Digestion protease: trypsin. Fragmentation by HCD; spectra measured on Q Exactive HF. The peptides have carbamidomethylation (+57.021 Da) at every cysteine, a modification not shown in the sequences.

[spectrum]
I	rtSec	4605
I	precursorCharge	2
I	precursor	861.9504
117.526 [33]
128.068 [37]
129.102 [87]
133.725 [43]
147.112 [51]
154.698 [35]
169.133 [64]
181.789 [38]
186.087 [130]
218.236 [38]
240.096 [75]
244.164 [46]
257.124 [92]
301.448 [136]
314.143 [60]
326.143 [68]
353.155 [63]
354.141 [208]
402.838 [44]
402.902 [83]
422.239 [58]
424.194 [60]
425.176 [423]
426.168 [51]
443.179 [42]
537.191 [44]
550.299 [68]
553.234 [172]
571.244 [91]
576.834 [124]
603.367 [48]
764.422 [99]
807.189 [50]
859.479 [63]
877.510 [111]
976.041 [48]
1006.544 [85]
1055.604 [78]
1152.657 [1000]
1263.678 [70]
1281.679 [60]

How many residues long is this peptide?
16 amino acid residues.

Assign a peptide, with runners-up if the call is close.
#1 QGANAEPPVQQTLLEK: 99%

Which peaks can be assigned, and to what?
- 1152.657: y(10)
- 425.176: b(5)-NH3
- 354.141: b(4)-NH3
- 553.234: b(6)-H2O
- 186.087: b(2)
- 576.834: y(10)++
- 257.124: b(3)
- 571.244: b(6)
- 129.102: y(1)-H2O
- 1055.604: y(9)
- 240.096: b(3)-NH3
- 1263.678: y(11)-H2O
- 550.299: internal PPVQQ
- 859.479: y(7)
- 353.155: b(4)-H2O
- 314.143: internal GANA
- 424.194: b(5)-H2O
- 422.239: internal PPVQ
- 147.112: y(1)
- 603.367: y(5)